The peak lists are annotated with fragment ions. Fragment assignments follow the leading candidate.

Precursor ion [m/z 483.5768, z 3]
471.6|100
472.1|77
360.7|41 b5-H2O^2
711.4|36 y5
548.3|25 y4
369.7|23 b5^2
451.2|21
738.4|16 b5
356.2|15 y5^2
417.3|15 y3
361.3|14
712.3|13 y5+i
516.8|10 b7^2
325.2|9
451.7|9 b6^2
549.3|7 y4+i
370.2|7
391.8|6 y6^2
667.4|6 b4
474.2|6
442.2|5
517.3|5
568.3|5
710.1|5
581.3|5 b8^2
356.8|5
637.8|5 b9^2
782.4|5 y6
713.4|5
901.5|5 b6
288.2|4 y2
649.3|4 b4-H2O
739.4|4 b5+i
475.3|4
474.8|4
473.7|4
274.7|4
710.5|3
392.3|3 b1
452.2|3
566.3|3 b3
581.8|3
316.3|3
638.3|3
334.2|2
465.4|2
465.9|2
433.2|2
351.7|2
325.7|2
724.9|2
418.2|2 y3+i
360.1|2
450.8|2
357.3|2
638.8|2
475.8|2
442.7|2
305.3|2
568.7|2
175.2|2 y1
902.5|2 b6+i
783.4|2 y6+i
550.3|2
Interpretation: [+304.2054]-SSSTAYMELR
Est. probability: 99%
Modifications: an iTRAQ 8-plex tag on the N-terminus | Molecular formula: C54[13C]7H101N16[15N]O21S | Calculated mass: 1447.7284 Da | Precursor error: -13.7 ppm | Cleavages seen: 8 of 9 | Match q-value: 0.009 | Stretches of unproven order: none

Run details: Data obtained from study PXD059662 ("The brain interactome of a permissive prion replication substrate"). Species sampled: Mus musculus. Recorded for this sample: material: brain; treatment: in vivo formaldehyde crosslinking (transcardiac perfusion); extract: anti-PrP immunoprecipitation eluate (HuM-D18 Fab), tryptic peptides. Proteolysis: trypsin. Instrument = Orbitrap Fusion; fragmentation = CID. Low-resolution MS/MS; allow 0.5 m/z on fragment masses.